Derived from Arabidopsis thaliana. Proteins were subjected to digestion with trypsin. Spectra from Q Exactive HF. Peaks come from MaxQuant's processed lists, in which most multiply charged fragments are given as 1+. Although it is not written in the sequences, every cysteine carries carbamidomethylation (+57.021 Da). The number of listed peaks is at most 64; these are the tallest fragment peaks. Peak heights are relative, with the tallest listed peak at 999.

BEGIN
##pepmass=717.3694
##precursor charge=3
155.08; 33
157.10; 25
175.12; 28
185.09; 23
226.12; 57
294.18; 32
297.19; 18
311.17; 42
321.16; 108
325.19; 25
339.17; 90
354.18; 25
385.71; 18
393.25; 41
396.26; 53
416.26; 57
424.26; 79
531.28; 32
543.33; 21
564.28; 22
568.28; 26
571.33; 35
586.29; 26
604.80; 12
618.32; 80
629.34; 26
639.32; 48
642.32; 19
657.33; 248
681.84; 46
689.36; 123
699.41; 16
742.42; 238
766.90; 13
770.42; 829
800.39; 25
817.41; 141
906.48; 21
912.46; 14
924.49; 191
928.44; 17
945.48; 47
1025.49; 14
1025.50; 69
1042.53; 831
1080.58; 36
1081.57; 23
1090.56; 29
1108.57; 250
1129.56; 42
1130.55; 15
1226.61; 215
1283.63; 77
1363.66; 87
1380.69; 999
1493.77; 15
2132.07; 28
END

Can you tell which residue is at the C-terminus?
R = arginine.

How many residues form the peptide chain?
Residues: 21.

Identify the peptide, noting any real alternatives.
- RTGPSSALPGPSPQQASDQLR	near certain

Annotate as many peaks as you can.
175.12 = y1 +R; 416.26 = y3 +QL; 531.28 = y4 +D; 618.32 = y5 +S; 689.36 = y6 +A; 817.41 = y7 +Q; 945.48 = y8 +Q; 1042.53 = y9 +P; 1129.56 = y10 +S; 1226.61 = y11 +P; 1283.63 = y12 +G; 642.32 = y12(2+); 1380.69 = y13 +P; 1493.77 = y14 +L; 586.29 = b6; 657.33 = b7 +A; 770.42 = b8 +L; 385.71 = b8(2+); 924.49 = b10 +PG; 1108.57 = b12 +PS; 766.90 = b16(2+); 800.39 = y7-NH3; 928.44 = y8-NH3; 1025.50 = y9-NH3; 604.80 = y11-H2O(2+); 1363.66 = y13-NH3; 681.84 = y13-H2O(2+); 568.28 = b6-H2O; 639.32 = b7-H2O; 906.48 = b10-H2O; 1090.56 = b12-H2O; 629.34 = a7; 742.42 = a8; 1080.58 = a12; 155.08 = int(GP); 157.10 = int(PS-CO); 185.09 = int(PS); 226.12 = int(PQ); 339.17 = int(PGPS); 354.18 = int(PQQ); 564.28 = int(PGPSPQ)

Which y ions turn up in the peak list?
y1, y3, y4, y5, y6, y7, y8, y9, y10, y11, y12, y13 and y14.

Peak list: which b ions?
b6, b7, b8, b10, b12 and b16.